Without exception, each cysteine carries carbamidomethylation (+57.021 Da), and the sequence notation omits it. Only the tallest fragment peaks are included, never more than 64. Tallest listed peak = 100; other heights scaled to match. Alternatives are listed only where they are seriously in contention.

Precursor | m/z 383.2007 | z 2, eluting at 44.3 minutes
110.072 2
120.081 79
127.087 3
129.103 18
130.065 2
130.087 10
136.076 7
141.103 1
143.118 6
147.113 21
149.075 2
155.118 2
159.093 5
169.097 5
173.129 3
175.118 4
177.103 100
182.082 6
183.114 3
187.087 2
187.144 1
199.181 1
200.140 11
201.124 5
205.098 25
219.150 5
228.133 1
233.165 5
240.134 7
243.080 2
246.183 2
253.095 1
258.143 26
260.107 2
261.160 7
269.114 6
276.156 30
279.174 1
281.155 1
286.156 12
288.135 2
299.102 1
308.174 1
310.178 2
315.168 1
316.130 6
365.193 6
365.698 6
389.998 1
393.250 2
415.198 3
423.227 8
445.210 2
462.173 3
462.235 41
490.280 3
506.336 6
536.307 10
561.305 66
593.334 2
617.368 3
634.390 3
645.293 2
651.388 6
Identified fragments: 120.081 is immonium F, 129.103 is y1-H2O, 130.087 is y1-NH3, 147.113 is y1, 159.093 is immonium W, 177.103 is a2, 187.087 is b2-H2O, 205.098 is b2, 258.143 is y2-H2O, 276.156 is y2, 281.155 is y4^2, 286.156 is b3-H2O, 288.135 is internal WE-CO, 316.130 is internal WE, 415.198 is internal VWE, 445.210 is y3-NH3, 462.235 is y3, 561.305 is y4
First choice: GFVWEK
Posterior probability: 90%
PTMs: none | Molecular formula: C38H52N8O9 | Mass error: +1.5 ppm | Matched intensity: 73% | Bond coverage: 4 of 5 | Species: Homo sapiens | Observed mass: 764.387 Da | Residues whose order the peaks leave open: G1-F2

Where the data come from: The origin of the sample is Homo sapiens. Digestion enzyme: trypsin. These are HCD spectra.